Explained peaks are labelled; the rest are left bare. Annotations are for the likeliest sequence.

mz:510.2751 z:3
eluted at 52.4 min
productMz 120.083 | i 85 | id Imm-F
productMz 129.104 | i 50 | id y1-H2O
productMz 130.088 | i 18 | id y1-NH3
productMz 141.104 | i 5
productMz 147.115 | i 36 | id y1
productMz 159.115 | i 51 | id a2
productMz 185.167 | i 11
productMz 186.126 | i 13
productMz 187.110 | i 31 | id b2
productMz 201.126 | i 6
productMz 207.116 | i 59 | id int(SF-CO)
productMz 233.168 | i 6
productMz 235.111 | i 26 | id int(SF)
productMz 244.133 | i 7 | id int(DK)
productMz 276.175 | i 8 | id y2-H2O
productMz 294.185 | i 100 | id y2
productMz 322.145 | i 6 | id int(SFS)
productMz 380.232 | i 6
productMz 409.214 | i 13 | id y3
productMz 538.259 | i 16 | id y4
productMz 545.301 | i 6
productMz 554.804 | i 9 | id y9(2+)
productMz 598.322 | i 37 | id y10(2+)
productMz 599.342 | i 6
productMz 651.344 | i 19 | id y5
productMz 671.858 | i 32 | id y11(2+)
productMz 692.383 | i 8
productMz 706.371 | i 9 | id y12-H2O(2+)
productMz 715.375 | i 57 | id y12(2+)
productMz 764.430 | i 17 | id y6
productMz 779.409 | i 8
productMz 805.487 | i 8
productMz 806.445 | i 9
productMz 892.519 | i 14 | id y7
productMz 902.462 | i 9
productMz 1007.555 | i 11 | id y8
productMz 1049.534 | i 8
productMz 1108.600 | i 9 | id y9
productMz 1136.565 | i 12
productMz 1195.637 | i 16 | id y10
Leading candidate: VSFSTDKLIEN(deam)FK
ID confidence: almost certain
Alternative assignments: -
PTMs: deamidation on N11; Explained intensity: 86%; Bond coverage: 12 of 12; From protein: Large ribosomal subunit protein uL1 (rplA, A0AAW8RDA6); Protein positions: 178-190; Taxon: Carnobacterium divergens; Measured neutral mass: 1527.803 Da

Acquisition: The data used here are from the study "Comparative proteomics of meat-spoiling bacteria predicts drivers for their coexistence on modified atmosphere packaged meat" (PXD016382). The sample: material: bacterial cells; medium: meat simulation medium; time: exponential growth phase. enzyme=trypsin. Spectra from Q Exactive HF-X, fragmentation method HCD.